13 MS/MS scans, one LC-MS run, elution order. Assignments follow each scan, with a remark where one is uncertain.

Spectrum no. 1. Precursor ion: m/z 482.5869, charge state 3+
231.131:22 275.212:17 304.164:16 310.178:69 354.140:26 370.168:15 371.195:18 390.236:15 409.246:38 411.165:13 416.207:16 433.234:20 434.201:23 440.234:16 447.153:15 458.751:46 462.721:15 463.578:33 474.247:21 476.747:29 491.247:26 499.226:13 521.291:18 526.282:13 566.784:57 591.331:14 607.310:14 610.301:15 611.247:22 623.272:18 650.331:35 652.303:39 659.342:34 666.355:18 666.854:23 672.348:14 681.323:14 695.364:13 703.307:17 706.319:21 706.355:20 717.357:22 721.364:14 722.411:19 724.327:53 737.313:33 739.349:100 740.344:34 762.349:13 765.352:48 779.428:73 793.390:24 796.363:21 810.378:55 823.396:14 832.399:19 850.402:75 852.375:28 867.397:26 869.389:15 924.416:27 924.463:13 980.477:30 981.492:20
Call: AK[GG]TDHGAEIVYK, 90%
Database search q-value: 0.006; Protein: Microtubule-associated protein tau (MAPT, P10636)
Matched peaks:
mz,ion
310.178,y2
354.140,int. TDH
371.195,int. GAEI
409.246,y3
411.165,int. TDHG
458.751,y8²⁺
462.721,b8²⁺
566.784,y10²⁺
650.331,b11²⁺
706.319,b6-H2O
722.411,y6
724.327,b6
779.428,y7
924.416,b8

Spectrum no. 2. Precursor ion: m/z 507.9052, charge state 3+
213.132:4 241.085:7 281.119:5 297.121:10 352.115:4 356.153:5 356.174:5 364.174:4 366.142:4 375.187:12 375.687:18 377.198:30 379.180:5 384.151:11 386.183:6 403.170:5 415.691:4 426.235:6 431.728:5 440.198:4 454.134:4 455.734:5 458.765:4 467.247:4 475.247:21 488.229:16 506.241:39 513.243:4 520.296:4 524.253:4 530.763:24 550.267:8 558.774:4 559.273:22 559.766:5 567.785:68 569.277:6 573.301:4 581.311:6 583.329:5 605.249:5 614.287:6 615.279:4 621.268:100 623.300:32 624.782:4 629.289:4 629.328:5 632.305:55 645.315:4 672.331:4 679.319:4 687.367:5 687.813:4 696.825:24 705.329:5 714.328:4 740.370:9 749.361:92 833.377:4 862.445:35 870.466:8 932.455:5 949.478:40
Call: EEEGQSLKDEMAR, 99%
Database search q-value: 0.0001; Protein: Glial fibrillary acidic protein (GFAP, P14136)
Matched peaks:
mz,ion
241.085,b2-H2O
375.187,y6²⁺
377.198,y3
431.728,y7²⁺
475.247,y8²⁺
488.229,y4-H2O
506.241,y4
530.763,y9-NH3²⁺
558.774,y10-H2O²⁺
559.273,y10-NH3²⁺
567.785,y10²⁺
621.268,y5
623.300,y11-H2O²⁺
632.305,y11²⁺
687.813,y12-H2O²⁺
696.825,y12²⁺
749.361,y6
862.445,y7
932.455,y8-NH3
949.478,y8

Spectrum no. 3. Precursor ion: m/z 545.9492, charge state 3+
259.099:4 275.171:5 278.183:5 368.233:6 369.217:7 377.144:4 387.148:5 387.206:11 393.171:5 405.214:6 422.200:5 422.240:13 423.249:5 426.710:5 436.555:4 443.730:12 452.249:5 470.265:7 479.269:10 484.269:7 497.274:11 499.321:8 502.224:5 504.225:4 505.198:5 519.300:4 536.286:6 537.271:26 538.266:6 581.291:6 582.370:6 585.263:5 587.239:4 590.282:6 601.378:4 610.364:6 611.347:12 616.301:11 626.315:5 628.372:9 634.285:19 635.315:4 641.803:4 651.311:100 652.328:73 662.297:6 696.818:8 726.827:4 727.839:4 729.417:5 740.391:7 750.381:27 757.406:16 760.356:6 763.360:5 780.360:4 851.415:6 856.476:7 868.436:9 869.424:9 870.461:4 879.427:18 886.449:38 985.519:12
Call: KKELEEEVNN[Deamidated]FQK, 90% / KKELEEEVN[Deamidated]NFQK, 5%
The site of the modification is ambiguous.
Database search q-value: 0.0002; Protein: Septin-11 (SEPTIN11, Q9NVA2)
Matched peaks for the first candidate:
mz,ion
275.171,y2
368.233,b3-H2O
369.217,b3-NH3
377.144,int. NN[Deamidated]F
405.214,y3-NH3
422.240,y3
443.730,b7²⁺
499.321,b4
537.271,y4
610.364,b5-H2O
611.347,b5-NH3
628.372,b5
634.285,y5-NH3
651.311,y5
729.417,a6
740.391,b6-NH3
750.381,y6
757.406,b6
868.436,b7-H2O
869.424,b7-NH3
879.427,y7
886.449,b7
985.519,b8

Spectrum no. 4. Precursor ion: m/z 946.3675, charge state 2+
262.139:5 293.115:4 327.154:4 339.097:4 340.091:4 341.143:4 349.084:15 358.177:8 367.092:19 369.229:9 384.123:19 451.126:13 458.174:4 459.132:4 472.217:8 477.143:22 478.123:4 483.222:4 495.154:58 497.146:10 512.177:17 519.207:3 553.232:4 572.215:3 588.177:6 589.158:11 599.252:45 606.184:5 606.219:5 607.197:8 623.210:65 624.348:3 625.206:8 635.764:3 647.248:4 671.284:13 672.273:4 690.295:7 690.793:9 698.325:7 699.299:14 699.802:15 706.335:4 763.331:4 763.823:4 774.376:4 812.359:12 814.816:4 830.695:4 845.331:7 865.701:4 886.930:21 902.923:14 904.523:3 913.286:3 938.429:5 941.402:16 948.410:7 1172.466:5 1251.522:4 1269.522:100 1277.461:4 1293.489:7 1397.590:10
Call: C[Trioxidation]NTQQPGC[Propionamide]ENVC[Propionamide]YDK, 85%
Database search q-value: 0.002; Protein: Gap junction alpha-1 protein (GJA1, P17302)
Matched peaks:
mz,ion
262.139,y2
339.097,a3
349.084,b3-H2O
367.092,b3
458.174,int. PGC[Propionamide]E
472.217,int. NTQQ
477.143,b4-H2O
478.123,b4-NH3
495.154,b4
572.215,int. PGC[Propionamide]EN
599.252,y4
606.184,b5-NH3
623.210,b5
671.284,int. PGC[Propionamide]ENV
690.295,y11-H2O²⁺
690.793,y11-NH3²⁺
698.325,y5
699.299,y11²⁺
699.802,y11²⁺ isotope
763.331,y12²⁺
812.359,y6
941.402,y7
1172.466,y9
1251.522,y10-H2O
1269.522,y10
1293.489,b11
1397.590,y11

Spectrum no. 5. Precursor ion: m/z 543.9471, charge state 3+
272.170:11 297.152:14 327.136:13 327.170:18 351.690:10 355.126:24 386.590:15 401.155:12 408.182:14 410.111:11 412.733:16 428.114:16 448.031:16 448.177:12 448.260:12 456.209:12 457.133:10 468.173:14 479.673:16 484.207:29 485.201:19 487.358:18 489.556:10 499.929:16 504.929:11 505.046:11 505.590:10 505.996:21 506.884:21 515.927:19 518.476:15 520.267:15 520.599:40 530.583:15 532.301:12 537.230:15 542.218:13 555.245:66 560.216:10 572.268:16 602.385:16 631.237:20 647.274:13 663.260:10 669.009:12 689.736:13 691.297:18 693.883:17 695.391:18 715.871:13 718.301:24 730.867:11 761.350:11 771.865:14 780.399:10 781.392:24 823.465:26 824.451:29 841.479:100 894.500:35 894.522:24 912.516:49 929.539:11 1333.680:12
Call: APGAEEYAQ[Ammonia-loss]QDVLKK, 20% / APGAEEYAQQ[Ammonia-loss]DVLKK, 20%
The site of the modification is ambiguous.
Matched peaks for the first candidate:
mz,ion
297.152,b4
355.126,int. Q[Ammonia-loss]QD
408.182,b5-H2O
412.733,y7-NH3²⁺
484.207,int. PGAEE
487.358,y4
537.230,b6-H2O
555.245,b6
602.385,y5
718.301,b7
823.465,y7-H2O
824.451,y7-NH3
841.479,y7
894.500,y8-H2O
912.516,y8
1333.680,y11

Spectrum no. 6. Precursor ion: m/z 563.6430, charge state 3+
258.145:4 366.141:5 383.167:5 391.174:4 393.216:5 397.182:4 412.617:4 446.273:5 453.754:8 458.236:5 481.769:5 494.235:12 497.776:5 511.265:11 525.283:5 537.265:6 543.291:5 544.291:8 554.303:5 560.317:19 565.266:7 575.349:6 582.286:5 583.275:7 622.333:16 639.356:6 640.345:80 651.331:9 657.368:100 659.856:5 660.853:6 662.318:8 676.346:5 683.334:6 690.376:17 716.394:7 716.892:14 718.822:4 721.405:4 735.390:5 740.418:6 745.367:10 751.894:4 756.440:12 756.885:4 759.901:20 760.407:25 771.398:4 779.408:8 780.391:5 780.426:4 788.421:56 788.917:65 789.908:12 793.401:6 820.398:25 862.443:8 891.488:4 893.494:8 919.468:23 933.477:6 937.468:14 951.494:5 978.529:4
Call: IGSLD[Dehydrated]NITHVPGGGNKK, 75% / IGSLDNIT[Dehydrated]HVPGGGNKK, 10%
The site of the modification is ambiguous.
Protein: Microtubule-associated protein tau (MAPT, P10636)
Matched peaks for the first candidate:
mz,ion
258.145,b3
383.167,int. PGGGN
446.273,y4
458.236,b9-H2O²⁺
497.776,y10²⁺
511.265,int. PGGGNK
543.291,y6-NH3
560.317,y6
565.266,b6-NH3
582.286,b6
622.333,b13²⁺
640.345,y7-NH3
651.331,y13-NH3²⁺
657.368,y7
659.856,y13²⁺
716.394,y14²⁺
756.440,y8
759.901,y15²⁺
760.407,y15²⁺ isotope
779.408,b8-NH3
788.421,y16²⁺
788.917,y16²⁺ isotope
893.494,y9
933.477,b9

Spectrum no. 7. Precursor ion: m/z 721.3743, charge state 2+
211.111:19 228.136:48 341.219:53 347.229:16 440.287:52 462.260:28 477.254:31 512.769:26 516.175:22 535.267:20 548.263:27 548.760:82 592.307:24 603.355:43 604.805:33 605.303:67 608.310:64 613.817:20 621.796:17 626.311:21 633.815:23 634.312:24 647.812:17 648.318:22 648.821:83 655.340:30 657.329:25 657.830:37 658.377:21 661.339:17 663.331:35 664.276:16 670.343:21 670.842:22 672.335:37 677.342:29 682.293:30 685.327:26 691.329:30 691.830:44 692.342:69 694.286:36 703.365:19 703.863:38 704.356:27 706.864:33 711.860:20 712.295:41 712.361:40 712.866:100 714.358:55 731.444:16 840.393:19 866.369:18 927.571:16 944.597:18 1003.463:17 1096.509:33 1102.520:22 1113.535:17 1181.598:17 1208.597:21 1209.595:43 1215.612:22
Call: VQIVYKPVDLSK with an iron(III) ion in place of three protons (+52.911 Da) (unlocalised), 90%
Protein: Microtubule-associated protein tau (MAPT, P10636)
Matched peaks:
mz,ion
211.111,b2-NH3
228.136,b2
341.219,b3
347.229,y3
440.287,b4
548.263,b9²⁺
603.355,b5
604.805,b10²⁺
648.318,b11²⁺
663.331,y11-NH3²⁺
712.361,precursor-H2O²⁺
712.866,precursor-NH3²⁺
731.444,b6
927.571,b8
1208.597,b10

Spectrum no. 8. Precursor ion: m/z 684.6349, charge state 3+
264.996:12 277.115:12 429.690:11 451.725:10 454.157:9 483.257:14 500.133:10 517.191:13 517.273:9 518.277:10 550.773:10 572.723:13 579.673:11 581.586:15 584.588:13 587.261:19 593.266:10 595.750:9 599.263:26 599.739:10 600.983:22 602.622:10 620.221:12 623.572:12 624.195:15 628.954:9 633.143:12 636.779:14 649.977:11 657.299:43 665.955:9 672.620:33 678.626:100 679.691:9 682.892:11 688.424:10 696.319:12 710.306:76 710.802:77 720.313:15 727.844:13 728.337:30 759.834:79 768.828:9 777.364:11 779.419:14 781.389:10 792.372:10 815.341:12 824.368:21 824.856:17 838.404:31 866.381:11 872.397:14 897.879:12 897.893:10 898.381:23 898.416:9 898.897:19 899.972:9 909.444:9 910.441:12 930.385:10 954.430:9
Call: QEFEVM[Oxidation]ED[Dehydrated]HAGTYGLGDR, 50% / QEFEVM[Oxidation]E[Dehydrated]DHAGTYGLGDR, 35%
The site of the modification is ambiguous.
Protein: Microtubule-associated protein tau (MAPT, P10636)
Matched peaks for the first candidate:
mz,ion
517.191,b4-NH3
517.273,y5
636.779,y12²⁺
678.626,precursor-H2O³⁺
710.306,y13²⁺
710.802,y13²⁺ isotope
759.834,y14²⁺
781.389,y7
815.341,y15-H2O²⁺
824.368,y15²⁺
838.404,y8
897.893,y16²⁺
909.444,y9
930.385,b17-H2O²⁺

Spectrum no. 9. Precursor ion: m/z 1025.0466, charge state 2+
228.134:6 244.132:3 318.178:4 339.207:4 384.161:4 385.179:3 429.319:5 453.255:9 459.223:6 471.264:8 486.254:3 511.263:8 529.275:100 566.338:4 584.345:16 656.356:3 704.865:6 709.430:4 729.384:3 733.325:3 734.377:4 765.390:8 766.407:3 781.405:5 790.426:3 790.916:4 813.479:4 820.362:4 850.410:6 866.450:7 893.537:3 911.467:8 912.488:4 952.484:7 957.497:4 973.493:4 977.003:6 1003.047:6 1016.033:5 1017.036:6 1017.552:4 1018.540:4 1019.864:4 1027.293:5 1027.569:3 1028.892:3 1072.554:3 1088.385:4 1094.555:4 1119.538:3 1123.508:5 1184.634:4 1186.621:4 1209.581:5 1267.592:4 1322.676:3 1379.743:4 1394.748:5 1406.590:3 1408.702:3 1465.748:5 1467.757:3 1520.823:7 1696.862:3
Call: VQSK[Formyl]IGSLDNITHVPGGGNK, 25% / VQS[Formyl]KIGSLDNITHVPGGGNK, 10%
The site of the modification is ambiguous.
Matched peaks for the first candidate:
mz,ion
228.134,b2
244.132,y2-NH3
318.178,y3
471.264,b4
529.275,y6
566.338,b5-H2O
584.345,b5
704.865,y14²⁺
765.390,y8
781.405,y16-NH3²⁺
866.450,y9
911.467,y18²⁺
1016.033,precursor-H2O²⁺
1408.702,y14
1465.748,y15
1520.823,b14

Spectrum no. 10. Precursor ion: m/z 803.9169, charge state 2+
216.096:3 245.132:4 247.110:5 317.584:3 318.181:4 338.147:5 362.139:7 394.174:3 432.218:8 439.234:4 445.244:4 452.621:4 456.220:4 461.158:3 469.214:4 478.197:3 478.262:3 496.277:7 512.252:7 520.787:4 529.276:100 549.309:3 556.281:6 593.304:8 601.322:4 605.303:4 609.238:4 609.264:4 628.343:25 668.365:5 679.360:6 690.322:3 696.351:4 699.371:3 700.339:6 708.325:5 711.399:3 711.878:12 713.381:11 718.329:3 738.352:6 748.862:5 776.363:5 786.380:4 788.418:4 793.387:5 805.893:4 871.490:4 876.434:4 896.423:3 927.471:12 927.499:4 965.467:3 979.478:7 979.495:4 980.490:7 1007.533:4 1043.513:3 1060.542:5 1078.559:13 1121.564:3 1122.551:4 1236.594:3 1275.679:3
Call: IGSLDNIT[Formyl]HVPGGGNK, 70%
Matched peaks:
mz,ion
318.181,y3
432.218,y5
512.252,y6-NH3
529.276,y6
628.343,y7
696.351,b7-NH3
713.381,b7
738.352,y15-H2O²⁺
876.434,y9-H2O
979.478,b9
980.490,b9 isotope
1007.533,y10
1060.542,b10-H2O
1078.559,b10
1121.564,y11
1236.594,y12

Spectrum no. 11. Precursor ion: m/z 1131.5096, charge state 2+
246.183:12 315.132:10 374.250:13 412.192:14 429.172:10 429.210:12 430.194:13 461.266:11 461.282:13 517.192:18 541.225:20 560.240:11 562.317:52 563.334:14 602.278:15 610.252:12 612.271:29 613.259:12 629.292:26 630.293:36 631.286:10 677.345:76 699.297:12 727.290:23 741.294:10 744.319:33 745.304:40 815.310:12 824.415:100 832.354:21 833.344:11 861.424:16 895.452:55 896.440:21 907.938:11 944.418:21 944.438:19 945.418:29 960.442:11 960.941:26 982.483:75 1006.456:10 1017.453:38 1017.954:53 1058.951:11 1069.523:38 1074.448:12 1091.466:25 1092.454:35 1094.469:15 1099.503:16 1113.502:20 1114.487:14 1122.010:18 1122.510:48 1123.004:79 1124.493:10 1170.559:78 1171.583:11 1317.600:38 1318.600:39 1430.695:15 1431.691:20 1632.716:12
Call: DLNSQ[Deamidated]ADSLM[Oxidation]TSSAFDTSQVK, 80% / DLNSQADSLM[Oxidation]TSSAFDTSQVK at M+1, 5% / DLN[Deamidated]SQADSLM[Oxidation]TSSAFDTSQVK, 5%
Protein: Spectrin alpha chain, non-erythrocytic 1 (SPTAN1, Q13813)
Matched peaks for the first candidate:
mz,ion
246.183,y2
430.194,b4
461.266,y4
541.225,b5-H2O
562.317,y5
612.271,b6-H2O
677.345,y6
727.290,b7-H2O
745.304,b7
815.310,b8-NH3
824.415,y7
895.452,y8
945.418,b9
960.442,y18²⁺
982.483,y9
1017.453,y19²⁺
1017.954,y19²⁺ isotope
1069.523,y10
1074.448,b10-H2O
1092.454,b10
1099.503,precursor-CH4SO²⁺
1122.510,precursor-H2O²⁺
1123.004,precursor-NH3²⁺
1170.559,y11
1317.600,y12
1318.600,y12 isotope
1430.695,y13
1431.691,y13 isotope
1632.716,y15

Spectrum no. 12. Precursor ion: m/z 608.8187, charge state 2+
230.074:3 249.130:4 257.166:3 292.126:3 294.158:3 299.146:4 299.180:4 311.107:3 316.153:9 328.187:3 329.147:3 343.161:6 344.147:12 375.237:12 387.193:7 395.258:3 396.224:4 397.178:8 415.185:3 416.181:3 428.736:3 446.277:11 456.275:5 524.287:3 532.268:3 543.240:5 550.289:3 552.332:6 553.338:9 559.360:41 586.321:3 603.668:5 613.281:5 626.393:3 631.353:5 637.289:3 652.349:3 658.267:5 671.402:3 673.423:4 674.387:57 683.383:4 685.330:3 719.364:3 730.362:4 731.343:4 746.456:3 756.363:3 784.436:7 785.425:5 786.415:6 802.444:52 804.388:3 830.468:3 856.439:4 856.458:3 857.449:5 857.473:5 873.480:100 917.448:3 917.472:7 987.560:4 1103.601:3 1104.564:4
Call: DN[Deamidated]LAQDLATVR, 80%
Matched peaks:
mz,ion
257.166,y2-NH3
316.153,a3
344.147,b3
375.237,y3
397.178,b4-H2O
415.185,b4
428.736,y8-NH3²⁺
446.277,y4
543.240,b5
559.360,y5
658.267,b6
674.387,y6
784.436,y7-H2O
785.425,y7-NH3
802.444,y7
856.458,y8-NH3
873.480,y8

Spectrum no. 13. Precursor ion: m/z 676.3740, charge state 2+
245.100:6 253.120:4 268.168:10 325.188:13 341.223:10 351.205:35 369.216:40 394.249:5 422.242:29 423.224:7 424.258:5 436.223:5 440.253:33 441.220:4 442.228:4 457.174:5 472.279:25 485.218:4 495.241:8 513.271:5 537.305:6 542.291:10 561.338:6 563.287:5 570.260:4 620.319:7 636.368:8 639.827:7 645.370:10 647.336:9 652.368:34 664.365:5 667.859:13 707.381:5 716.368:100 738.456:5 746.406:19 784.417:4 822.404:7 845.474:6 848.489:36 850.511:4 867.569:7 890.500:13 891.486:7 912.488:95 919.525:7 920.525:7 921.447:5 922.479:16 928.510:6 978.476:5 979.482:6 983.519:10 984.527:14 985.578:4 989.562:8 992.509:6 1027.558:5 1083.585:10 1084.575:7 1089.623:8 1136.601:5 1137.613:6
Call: [Delta:H(2)C(2)]-LQTAPVPM[Oxidation]PDLK, 75% / [Delta:H(2)C(2)]-LQTAPVP[Oxidation]MPDLK, 10%
The site of the modification is ambiguous.
Protein: Microtubule-associated protein tau (MAPT, P10636)
Matched peaks for the first candidate:
mz,ion
268.168,b2
341.223,a3
351.205,b3-H2O
369.216,b3
422.242,b4-H2O
423.224,b4-NH3
440.253,b4
441.220,int. PVPM[Oxidation]
457.174,int. PM[Oxidation]PD
472.279,y4
537.305,b5
570.260,int. PM[Oxidation]PDL
636.368,b6
652.368,y6-CH4SO
667.859,precursor-NH3²⁺
716.368,y6
848.489,y8-CH4SO
912.488,y8
919.525,y9-CH4SO
920.525,y9-CH4SO isotope
983.519,y9
1084.575,y10

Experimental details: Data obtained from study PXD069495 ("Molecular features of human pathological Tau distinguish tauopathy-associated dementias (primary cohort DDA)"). Sample origin: Homo sapiens. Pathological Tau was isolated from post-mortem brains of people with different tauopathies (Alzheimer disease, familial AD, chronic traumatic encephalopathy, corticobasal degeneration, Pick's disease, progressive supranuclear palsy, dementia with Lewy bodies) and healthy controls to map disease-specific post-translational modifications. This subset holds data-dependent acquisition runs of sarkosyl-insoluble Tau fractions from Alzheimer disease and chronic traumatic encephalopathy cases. The sample: material: cerebral cortex; clinical group: Alzheimer disease; extract: sarkosyl-insoluble fraction. Enzyme: trypsin. The mass spectrometer used for acquisition was timsTOF Pro.